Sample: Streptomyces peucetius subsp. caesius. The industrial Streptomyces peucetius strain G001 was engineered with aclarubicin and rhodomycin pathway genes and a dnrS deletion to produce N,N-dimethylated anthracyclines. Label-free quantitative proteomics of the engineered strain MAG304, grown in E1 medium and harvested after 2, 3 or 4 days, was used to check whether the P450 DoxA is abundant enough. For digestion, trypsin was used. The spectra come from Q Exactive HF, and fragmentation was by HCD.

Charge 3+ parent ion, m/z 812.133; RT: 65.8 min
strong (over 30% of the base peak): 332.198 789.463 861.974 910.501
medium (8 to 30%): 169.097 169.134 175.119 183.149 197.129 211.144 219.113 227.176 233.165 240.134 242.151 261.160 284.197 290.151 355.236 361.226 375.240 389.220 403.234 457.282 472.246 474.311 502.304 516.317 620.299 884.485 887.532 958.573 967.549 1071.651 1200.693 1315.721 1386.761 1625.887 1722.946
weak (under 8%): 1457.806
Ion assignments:
169.097  internal-PA
175.119  y(1)+
183.149  internal-LP-CO
211.144  internal-LP
219.113  internal-FA
233.165  a(2)+
240.134  internal-PAA
242.151  internal-AAV
261.160  b(2)+
284.197  internal-AVL
290.151  internal-FAA
332.198  b(3)+
355.236  internal-AAVL
375.240  a(4)+
389.220  internal-FAAV
403.234  b(4)+
474.311  a(5)+
502.304  b(5)+
861.974  y(17)++
887.532  y(8)+
910.501  y(18)++
958.573  y(9)+
1071.651  y(10)+
1200.693  y(11)+
1315.721  y(12)+
1386.761  y(13)+
1457.806  y(14)+
1625.887  y(16)+
1722.946  y(17)+
Putative IDs:
* LFAAVLPPPAAADELATEVAALKR	99%
PTMs: none | Elemental formula: C112H184N28O32 | Monoisotopic mass: 2433.3631 Da | Intensity explained: 81% | Backbone bonds with an ion: 15 of 23 | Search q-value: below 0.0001 | Neutral mass: 2433.377 Da